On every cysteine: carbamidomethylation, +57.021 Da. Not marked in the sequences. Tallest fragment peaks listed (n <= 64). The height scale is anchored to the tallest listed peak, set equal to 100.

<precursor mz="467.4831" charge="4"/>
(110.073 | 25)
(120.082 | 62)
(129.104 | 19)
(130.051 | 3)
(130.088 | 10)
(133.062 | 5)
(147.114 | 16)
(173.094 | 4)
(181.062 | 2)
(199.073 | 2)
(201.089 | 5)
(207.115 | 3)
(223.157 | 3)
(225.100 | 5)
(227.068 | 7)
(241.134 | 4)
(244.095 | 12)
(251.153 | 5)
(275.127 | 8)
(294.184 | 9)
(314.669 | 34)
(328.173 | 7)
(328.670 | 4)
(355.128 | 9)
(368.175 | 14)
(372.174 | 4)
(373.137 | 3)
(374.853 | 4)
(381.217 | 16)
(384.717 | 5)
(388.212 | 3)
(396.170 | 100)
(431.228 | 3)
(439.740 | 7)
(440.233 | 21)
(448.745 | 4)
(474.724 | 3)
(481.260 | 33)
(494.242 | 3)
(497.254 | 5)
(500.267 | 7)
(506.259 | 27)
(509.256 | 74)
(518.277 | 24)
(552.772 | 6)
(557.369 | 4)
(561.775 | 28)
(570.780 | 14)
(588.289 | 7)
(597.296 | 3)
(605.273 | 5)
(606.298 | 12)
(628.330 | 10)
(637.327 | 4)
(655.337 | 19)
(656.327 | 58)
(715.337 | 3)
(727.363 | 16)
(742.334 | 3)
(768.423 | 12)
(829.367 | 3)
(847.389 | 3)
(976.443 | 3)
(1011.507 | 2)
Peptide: [Gln->pyro-Glu]-QFHIFAEDQLHHSFK, probability 99%
Chemical formula: C88H119N23O23
Calculated monoisotopic mass: 1865.8849 Da
Precursor mass error: +9.8 ppm
Bonds covered: 12 of 14
Protein: Glucoside xylosyltransferase 1 (GXYLT1, Q4G148)
Protein positions: 146-160
Measured neutral mass: 1865.903 Da
Residues whose order the peaks leave open: Q1-H3
Identified fragments: {"396.170": "b3", "509.256": "b4", "120.082": "immonium F", "656.327": "b5", "481.260": "a4", "561.775": "y9-H2O²⁺", "506.259": "y8²⁺", "110.073": "immonium H", "518.277": "y4", "440.233": "y7-NH3²⁺", "655.337": "y5", "129.104": "y1-H2O", "147.114": "y1", "727.363": "b6", "381.217": "y3", "368.175": "a3", "570.780": "y9²⁺", "606.298": "y10²⁺", "244.095": "int. DQ", "768.423": "y6", "130.088": "y1-NH3", "628.330": "a5", "355.128": "int. EDQ-H2O", "294.184": "y2", "275.127": "int. HH", "500.267": "y4-H2O", "439.740": "y7-H2O²⁺", "328.173": "y5²⁺", "201.089": "int. AE", "384.717": "y6²⁺", "225.100": "int. HS", "251.153": "int. HI", "497.254": "y8-H2O²⁺", "448.745": "y7²⁺", "173.094": "int. AE-CO", "637.327": "y5-H2O", "328.670": "b5²⁺", "223.157": "int. HI-CO", "373.137": "int. EDQ", "494.242": "int. DQLH", "597.296": "y10-H2O²⁺", "388.212": "int. LHH", "1011.507": "y8"}

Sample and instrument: Sample organism: Homo sapiens. Tandem mass spectra were obtained by HCD.